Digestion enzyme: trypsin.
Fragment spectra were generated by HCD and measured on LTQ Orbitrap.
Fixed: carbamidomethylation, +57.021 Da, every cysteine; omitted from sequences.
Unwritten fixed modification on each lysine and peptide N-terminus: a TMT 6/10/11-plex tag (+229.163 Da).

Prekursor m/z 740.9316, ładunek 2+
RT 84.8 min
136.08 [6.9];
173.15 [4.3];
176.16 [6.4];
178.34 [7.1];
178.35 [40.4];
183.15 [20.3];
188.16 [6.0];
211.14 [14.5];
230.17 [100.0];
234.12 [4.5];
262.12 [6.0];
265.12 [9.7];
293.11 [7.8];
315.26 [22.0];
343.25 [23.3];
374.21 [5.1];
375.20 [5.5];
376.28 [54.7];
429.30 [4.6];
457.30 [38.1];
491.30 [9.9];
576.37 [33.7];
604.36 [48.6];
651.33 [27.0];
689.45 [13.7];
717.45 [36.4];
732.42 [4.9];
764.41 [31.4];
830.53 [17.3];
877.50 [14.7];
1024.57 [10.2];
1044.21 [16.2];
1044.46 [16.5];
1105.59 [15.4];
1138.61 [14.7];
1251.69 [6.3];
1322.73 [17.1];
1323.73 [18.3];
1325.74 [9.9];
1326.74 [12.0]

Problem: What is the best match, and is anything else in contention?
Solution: LNFILCDK (almost certain, 99%)

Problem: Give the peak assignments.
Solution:
- 230.17: intact tag
- 376.28: y1
- 604.36: b3
- 457.30: b2
- 717.45: b4
- 576.37: a3
- 764.41: y4
- 651.33: y3
- 343.25: b1
- 315.26: a1
- 830.53: b5
- 1105.59: b7
- 877.50: y5
- 1138.61: y7
- 689.45: a4
- 1024.57: y6
- 491.30: y2
- 262.12: NF internal
- 375.20: NFI internal
- 732.42: p-NH3 2+
- 429.30: a2
- 234.12: NF-CO internal

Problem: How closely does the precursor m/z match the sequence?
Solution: Calculation gives m/z 740.9335, hence an error of -2.6 ppm.